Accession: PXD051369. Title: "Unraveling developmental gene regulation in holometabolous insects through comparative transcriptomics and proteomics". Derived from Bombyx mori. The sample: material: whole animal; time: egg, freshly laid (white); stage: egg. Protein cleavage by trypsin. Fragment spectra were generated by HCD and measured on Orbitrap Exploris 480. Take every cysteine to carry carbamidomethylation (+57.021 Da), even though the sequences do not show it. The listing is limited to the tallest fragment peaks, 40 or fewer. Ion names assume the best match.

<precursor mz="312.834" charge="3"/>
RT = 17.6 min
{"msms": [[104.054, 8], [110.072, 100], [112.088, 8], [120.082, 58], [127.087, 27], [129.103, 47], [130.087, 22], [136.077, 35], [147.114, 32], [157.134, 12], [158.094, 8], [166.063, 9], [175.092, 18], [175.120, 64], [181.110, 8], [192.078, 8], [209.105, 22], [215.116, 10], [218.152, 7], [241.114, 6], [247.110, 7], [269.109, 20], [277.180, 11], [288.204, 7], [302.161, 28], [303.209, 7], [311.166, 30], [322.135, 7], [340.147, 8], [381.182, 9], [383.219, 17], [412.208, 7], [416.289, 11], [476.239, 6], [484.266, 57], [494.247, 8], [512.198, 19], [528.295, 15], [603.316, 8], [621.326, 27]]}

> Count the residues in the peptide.
The peptide has 8 residues.

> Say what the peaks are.
175.120  y1+ +R
383.219  y3+ +AH
484.266  y4+ +T
621.326  y5+ +H
311.166  y5++
412.208  y7++ +AM
158.094  y1-NH3+
603.316  y5-H2O+
302.161  y5-H2O++
157.134  a2+
181.110  int. AH-CO
209.105  int. AH
241.114  int. MH-CO
269.109  int. MH
340.147  int. AMH
104.054  immonium M
110.072  immonium H
112.088  immonium R-NH3

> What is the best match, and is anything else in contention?
LAMHTAHR, 0.99

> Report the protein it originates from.
acetyl-CoA C-acyltransferase (A0A8R2R375), residues 432 to 439.

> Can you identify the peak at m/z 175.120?
m/z: 175.120 | Ion: y1+ | Description: the last residue (R), charge 1+

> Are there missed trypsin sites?
There are none.